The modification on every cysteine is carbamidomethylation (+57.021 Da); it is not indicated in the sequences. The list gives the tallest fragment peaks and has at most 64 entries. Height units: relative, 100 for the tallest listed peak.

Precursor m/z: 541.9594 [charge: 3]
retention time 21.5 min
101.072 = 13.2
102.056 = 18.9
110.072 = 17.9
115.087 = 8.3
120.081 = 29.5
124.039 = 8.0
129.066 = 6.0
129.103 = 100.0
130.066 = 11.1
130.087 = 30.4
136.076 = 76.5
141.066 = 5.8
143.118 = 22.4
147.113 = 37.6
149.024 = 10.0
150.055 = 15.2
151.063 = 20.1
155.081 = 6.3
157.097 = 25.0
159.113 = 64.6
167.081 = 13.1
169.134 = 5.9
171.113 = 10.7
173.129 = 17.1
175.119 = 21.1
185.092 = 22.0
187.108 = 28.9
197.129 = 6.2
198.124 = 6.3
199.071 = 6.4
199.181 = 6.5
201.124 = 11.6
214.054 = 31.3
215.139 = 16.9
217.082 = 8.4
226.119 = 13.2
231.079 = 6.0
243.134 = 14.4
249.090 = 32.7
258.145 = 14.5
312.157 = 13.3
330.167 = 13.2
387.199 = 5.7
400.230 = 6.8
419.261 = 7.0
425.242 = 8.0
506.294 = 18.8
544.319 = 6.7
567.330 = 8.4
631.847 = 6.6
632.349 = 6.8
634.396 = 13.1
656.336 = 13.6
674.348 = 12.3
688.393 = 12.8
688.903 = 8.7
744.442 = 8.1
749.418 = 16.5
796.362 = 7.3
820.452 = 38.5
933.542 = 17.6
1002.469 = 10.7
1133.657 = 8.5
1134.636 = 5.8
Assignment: TM(ox)LESLIADKSGSKK (almost certain)
Mods: oxidation on M2; Precursor error: +0.9 ppm; Share of listed intensity explained: 38%; Neutral mass: 1622.856 Da
Ion assignments:
101.072 = 13.2 <unknown>
102.056 = 18.9 <imm(E)>
110.072 = 17.9 <unknown>
115.087 = 8.3 <unknown>
120.081 = 29.5 <unknown>
124.039 = 8.0 <unknown>
129.066 = 6.0 <unknown>
129.103 = 100.0 <y1-H2O>
130.066 = 11.1 <unknown>
130.087 = 30.4 <y1-NH3>
136.076 = 76.5 <unknown>
141.066 = 5.8 <unknown>
143.118 = 22.4 <unknown>
147.113 = 37.6 <y1>
149.024 = 10.0 <unknown>
150.055 = 15.2 <unknown>
151.063 = 20.1 <unknown>
155.081 = 6.3 <unknown>
157.097 = 25.0 <unknown>
159.113 = 64.6 <unknown>
167.081 = 13.1 <unknown>
169.134 = 5.9 <unknown>
171.113 = 10.7 <unknown>
173.129 = 17.1 <unknown>
175.119 = 21.1 <unknown>
185.092 = 22.0 <b2-CH4SO>
187.108 = 28.9 <unknown>
197.129 = 6.2 <unknown>
198.124 = 6.3 <unknown>
199.071 = 6.4 <unknown>
199.181 = 6.5 <unknown>
201.124 = 11.6 <unknown>
214.054 = 31.3 <unknown>
215.139 = 16.9 <unknown>
217.082 = 8.4 <unknown>
226.119 = 13.2 <unknown>
231.079 = 6.0 <b2-H2O>
243.134 = 14.4 <unknown>
249.090 = 32.7 <b2>
258.145 = 14.5 <unknown>
312.157 = 13.3 <LES-H2O internal>
330.167 = 13.2 <LES internal>
387.199 = 5.7 <unknown>
400.230 = 6.8 <unknown>
419.261 = 7.0 <y4>
425.242 = 8.0 <unknown>
506.294 = 18.8 <y5>
544.319 = 6.7 <unknown>
567.330 = 8.4 <y11++>
631.847 = 6.6 <y12++>
632.349 = 6.8 <y12++ 13C>
634.396 = 13.1 <unknown>
656.336 = 13.6 <unknown>
674.348 = 12.3 <unknown>
688.393 = 12.8 <y13++>
688.903 = 8.7 <unknown>
744.442 = 8.1 <unknown>
749.418 = 16.5 <y7>
796.362 = 7.3 <unknown>
820.452 = 38.5 <y8>
933.542 = 17.6 <y9>
1002.469 = 10.7 <unknown>
1133.657 = 8.5 <y11>
1134.636 = 5.8 <unknown>

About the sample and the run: This sample is of Homo sapiens origin. Sample conditions: material: peripheral blood mononuclear cells; treatment: inflammatory stimulation plus dexamethasone; extract: nuclear proteins; method: Q Exactive LC-MS/MS. Digestion of the proteins employed trypsin. Peptide fragmentation: HCD.